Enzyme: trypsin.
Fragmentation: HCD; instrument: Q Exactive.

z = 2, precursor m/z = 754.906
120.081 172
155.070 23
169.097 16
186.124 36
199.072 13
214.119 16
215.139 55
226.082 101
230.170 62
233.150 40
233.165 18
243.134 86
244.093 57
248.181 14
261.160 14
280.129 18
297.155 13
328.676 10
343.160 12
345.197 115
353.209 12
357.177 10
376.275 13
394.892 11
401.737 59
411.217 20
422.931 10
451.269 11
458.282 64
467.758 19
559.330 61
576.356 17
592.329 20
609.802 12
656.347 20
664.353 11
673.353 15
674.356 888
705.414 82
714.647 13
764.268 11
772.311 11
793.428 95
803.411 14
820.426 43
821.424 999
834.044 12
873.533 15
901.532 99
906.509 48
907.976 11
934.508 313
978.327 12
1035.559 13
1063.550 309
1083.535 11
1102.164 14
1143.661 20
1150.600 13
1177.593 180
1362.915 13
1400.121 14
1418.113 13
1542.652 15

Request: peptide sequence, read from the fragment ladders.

Precursor m/z 754.906, charge 2+, neutral mass 1507.797 Da.

The b-ion series, read from the N-terminus, with a start of 1.007 (one proton):
b1 345.197: +344.190 = D with the terminal +229.16
b2 458.282: +113.085 = L/I
b3 559.330: +101.048 = T
b4 674.356: +115.026 = D
b5 821.424: +147.068 = F
b6 934.508: +113.084 = L/I
b7 1063.550: +129.042 = E
b8 1177.593: +114.043 = N
Interval from the last b ion to the full peptide (MH+ less H2O): 313.20 = a stretch that the mass alone does not identify

That gives (tmt)-DLTDFLEN<gap 313.20>; these steps do not settle the rest. L = Leu or Ile.

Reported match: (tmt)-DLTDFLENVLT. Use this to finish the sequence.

The gap of 313.20 is VLT, calculated 313.200.
Peptide mass: 1507.797 Da (calculated).

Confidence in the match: 0.99
Labelled peaks:
m/z 233.150: y2 +LT
m/z 345.197: b1 +(tmt)-D
m/z 458.282: b2 +L
m/z 559.330: b3 +T
m/z 674.356: b4 +D
m/z 821.424: b5 +F
m/z 934.508: b6 +L
m/z 1063.550: b7 +E
m/z 1177.593: b8 +N
m/z 215.139: y2-18
m/z 656.347: b4-18
m/z 803.411: b5-18
m/z 793.428: a5
m/z 906.509: a6
m/z 1035.559: a7
m/z 186.124: internal NV-28
m/z 214.119: internal NV
m/z 226.082: internal EN-18
m/z 233.165: internal FL-28
m/z 243.134: internal LE
m/z 244.093: internal EN
m/z 261.160: internal FL
m/z 343.160: internal ENV
m/z 357.177: internal LEN
m/z 120.081: F immonium
m/z 230.170: tag ion